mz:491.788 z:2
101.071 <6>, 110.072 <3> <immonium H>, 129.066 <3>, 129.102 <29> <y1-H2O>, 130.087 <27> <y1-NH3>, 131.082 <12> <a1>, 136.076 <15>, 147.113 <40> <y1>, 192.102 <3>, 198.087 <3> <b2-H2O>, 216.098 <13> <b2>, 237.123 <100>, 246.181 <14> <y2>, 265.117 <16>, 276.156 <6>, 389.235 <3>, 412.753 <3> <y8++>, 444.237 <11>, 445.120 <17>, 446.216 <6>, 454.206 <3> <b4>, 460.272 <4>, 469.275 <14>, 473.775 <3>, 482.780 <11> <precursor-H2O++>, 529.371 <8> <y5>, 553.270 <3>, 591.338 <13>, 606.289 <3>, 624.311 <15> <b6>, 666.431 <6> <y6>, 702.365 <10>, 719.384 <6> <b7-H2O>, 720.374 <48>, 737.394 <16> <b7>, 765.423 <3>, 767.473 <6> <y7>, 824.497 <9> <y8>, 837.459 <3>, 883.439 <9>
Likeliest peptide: [Carbamidomethyl]-TGTHGLLVK
ID confidence: 0.85
PTMs: carbamidomethylation on the N-terminus; Chemical formula: C43H75N13O13; Share of listed intensity explained: 43%; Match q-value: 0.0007; Protein's organism: Homo sapiens; Observed mass: 981.561 Da; Order not shown by the fragments: G5-L6

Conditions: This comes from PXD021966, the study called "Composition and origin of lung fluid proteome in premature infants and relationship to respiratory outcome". This one is from Homo sapiens. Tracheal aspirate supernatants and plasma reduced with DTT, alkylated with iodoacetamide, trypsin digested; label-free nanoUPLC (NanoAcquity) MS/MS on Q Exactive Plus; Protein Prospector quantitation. Sample conditions: material: blood plasma; clinical group: intubated premature infant with lung injury. Digestion was done with trypsin. Which fragmentation method? HCD.